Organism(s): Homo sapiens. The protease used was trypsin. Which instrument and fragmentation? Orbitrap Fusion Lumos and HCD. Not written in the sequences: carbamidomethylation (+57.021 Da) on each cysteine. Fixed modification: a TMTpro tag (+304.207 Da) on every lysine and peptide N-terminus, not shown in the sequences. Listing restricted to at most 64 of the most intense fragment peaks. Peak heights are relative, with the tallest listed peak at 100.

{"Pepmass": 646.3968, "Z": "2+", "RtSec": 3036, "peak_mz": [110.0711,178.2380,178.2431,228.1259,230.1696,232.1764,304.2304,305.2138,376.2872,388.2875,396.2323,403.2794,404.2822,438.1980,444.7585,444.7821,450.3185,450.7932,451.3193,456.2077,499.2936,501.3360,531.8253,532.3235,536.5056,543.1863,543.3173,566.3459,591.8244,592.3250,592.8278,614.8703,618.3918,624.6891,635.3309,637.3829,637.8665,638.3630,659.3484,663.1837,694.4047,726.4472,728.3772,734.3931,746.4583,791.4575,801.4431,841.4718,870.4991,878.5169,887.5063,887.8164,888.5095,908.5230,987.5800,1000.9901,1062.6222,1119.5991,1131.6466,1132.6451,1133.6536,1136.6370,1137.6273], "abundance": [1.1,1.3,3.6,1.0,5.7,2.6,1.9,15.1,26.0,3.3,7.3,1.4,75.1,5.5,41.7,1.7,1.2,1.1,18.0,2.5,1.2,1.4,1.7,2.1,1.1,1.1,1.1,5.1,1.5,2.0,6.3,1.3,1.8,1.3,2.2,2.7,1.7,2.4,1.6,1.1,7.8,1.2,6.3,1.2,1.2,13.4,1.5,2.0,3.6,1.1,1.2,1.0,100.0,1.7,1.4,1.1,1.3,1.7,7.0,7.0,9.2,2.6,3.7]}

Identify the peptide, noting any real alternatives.
1. VPPGADK: 99%

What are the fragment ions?
451.3193: y1; 566.3459: y2; 637.3829: y3; 694.4047: y4; 791.4575: y5; 396.2323: y5^2+; 888.5095: y6; 444.7585: y6^2+; 404.2822: b1; 501.3360: b2; 726.4472: b5; 841.4718: b6; 870.4991: y6-H2O; 376.2872: a1; 438.1980: int. PPGAD; 305.2138: tag ion

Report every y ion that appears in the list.
y1, y2, y3, y4, y5 and y6.

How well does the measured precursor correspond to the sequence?
Theoretical m/z 646.3969; mass error -0.2 ppm.

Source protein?
Putative ribosomal protein eS10-like (RPS10P5, Q9NQ39), residues 143 to 149; the same sequence is also encoded elsewhere (other genes: 1).

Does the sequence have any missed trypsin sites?
None were missed.